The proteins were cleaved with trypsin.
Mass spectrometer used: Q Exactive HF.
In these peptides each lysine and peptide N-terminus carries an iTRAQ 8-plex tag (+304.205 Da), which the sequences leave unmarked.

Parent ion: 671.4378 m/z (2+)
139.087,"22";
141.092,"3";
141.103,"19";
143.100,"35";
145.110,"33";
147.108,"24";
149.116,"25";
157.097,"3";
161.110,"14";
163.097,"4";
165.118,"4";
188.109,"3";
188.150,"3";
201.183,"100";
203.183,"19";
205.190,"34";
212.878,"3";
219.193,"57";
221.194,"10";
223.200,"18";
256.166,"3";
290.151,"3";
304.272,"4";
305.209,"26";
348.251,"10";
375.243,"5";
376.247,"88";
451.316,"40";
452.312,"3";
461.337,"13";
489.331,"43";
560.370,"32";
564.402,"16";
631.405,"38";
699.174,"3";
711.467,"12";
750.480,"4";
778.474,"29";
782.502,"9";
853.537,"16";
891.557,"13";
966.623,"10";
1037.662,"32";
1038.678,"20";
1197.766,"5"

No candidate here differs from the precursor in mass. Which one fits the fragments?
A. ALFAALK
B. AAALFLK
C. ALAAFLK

C, peptide ALAAFLK.

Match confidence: almost certain, 99%
Identified fragments:
256.166 → int LAA
290.151 → int AAF
305.209 → cleaved tag
348.251 → a1
376.247 → b1
451.316 → y1
461.337 → a2
489.331 → b2
560.370 → b3
564.402 → y2
631.405 → b4
711.467 → y3
750.480 → a5
778.474 → b5
782.502 → y4
853.537 → y5
891.557 → b6
966.623 → y6